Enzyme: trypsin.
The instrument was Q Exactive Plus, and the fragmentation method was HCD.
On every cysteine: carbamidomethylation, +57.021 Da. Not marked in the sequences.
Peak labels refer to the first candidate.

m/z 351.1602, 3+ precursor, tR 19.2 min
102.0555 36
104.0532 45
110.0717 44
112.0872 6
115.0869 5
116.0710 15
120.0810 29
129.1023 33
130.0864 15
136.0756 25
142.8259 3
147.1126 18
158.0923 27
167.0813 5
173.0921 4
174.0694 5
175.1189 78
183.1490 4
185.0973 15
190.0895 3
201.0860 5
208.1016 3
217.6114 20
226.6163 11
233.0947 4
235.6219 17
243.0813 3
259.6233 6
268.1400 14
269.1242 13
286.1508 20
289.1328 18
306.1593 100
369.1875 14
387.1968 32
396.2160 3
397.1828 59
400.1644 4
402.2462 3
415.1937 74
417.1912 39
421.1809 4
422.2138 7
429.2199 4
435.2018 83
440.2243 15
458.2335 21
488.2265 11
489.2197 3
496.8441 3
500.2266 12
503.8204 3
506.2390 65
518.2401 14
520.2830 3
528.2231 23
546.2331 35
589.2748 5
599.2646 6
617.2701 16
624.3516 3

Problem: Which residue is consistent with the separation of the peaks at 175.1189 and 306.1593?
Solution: They sit 131.0404 apart, and that matches methionine (M) (residue mass 131.0405).

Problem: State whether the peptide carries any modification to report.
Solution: No, there is none to report.

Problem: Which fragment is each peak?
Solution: 175.12 y1 | 306.16 y2 | 435.20 y3 | 506.24 y4 | 286.15 b2 | 415.19 b3 | 208.10 b3++ | 546.23 b4 | 617.27 b5 | 158.09 y1-NH3 | 289.13 y2-NH3 | 417.19 y3-H2O | 488.23 y4-H2O | 268.14 b2-H2O | 269.12 b2-NH3 | 397.18 b3-H2O | 528.22 b4-H2O | 599.26 b5-H2O | 102.06 a1 | 387.20 a3 | 518.24 a4 | 589.27 a5 | 173.09 internal AE-CO | 201.09 internal AE | 104.05 Imm-M | 112.09 Imm-R-NH3

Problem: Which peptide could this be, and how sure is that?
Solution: EREMAEMR (0.99)

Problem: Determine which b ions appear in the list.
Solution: b2, b3, b4 and b5.

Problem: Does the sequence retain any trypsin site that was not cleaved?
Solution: 1, on the C-terminal side of R2.